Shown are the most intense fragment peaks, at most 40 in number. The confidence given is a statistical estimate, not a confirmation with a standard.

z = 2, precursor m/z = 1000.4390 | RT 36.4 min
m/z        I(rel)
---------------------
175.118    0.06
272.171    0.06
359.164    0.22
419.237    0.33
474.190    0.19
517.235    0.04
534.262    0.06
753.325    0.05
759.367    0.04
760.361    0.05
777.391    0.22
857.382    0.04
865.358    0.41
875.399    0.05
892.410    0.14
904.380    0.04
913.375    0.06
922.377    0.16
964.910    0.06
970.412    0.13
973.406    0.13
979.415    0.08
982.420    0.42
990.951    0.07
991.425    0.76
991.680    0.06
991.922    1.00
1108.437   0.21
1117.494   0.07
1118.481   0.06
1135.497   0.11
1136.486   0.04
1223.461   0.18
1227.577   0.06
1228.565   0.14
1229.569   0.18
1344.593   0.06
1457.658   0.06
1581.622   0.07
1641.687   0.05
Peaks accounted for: y1 175.118, y2 272.171, b3 359.164, y3 419.237, b4 474.190, y4-NH3 517.235, y4 534.262, y6-H2O 759.367, y6-NH3 760.361, y6 777.391, b7 865.358, y7-NH3 875.399, y7 892.410, b15-H2O^2 904.380, b15^2 913.375, parent-H2O^2 991.425, parent-NH3^2 991.922, b9 1108.437, y9-H2O 1117.494, y9-NH3 1118.481, y9 1135.497, b10 1223.461, b13 1581.622, y13 1641.687
Best hit: SRDDLYDQDDSRDFPR (99%)
Modified residues: none; Formula: C82H122N26O33; Calculated mass: 1998.8668 Da; Error: -1.7 ppm; Share of listed intensity explained: 72%; Protein: Lipolysis-stimulated lipoprotein receptor (LSR, Q86X29); Organism: Homo sapiens; Stretches of unproven order: S1-D3, L5-D7, Q8-D9, S11-R12

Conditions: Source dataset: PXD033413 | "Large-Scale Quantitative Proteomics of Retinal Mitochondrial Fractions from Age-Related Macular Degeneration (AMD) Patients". The sample originates from Homo sapiens. Experimental condition: material: retinal pigment epithelium, organelle-enriched fraction; clinical group: no AMD (Minnesota Grading System stage 1). The peptides result from digestion with trypsin. For these measurements the instrument was Orbitrap Fusion Lumos.